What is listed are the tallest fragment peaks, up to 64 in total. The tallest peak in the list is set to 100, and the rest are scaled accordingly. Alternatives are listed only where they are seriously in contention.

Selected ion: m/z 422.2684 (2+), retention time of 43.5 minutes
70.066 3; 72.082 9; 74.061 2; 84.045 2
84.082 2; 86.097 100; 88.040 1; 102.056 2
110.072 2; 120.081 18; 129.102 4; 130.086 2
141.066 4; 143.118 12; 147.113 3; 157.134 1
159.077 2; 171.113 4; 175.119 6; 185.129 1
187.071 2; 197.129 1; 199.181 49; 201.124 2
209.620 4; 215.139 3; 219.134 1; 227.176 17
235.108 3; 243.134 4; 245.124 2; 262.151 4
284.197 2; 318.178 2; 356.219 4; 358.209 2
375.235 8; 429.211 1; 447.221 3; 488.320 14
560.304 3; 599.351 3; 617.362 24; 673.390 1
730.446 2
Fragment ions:
y1 +R 175.119
y2 +S 262.151
y3 +L 375.235
y4 +I 488.320
y5 +E 617.362
y6 +L 730.446
b2 +LL 227.176
b3 +E 356.219
y2-NH3 245.124
y3-NH3 358.209
y5-H2O 599.351
a2 199.181
int. LS 201.124
int. LE-CO 215.139
int. LE 243.134
imm. E-H2O 84.045
imm. L/I 86.097
imm. E 102.056
Peptide: LLEILSR (99%)
Modified residues: none
Molecular formula: C38H70N10O11
Theoretical neutral mass: 842.5226 Da
Matched intensity: 73%
Bond coverage: 6 of 6
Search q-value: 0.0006
Neutral mass: 842.522 Da
Order not fixed by the main ion series: none

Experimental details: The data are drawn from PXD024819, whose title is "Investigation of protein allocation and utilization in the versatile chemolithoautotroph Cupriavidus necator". The biological source of the sample is Cupriavidus necator H16. Recorded for this sample: strain: H16 (DSM 428); genome: GCA_000009285.2; material: whole cells; setting: chemostat steady state; medium: minimal medium, ammonium limitation (fructose carbon source); dilution rate: 0.25 per hour. Protein cleavage by trypsin. MS2 spectra: HCD, acquired on Q Exactive HF.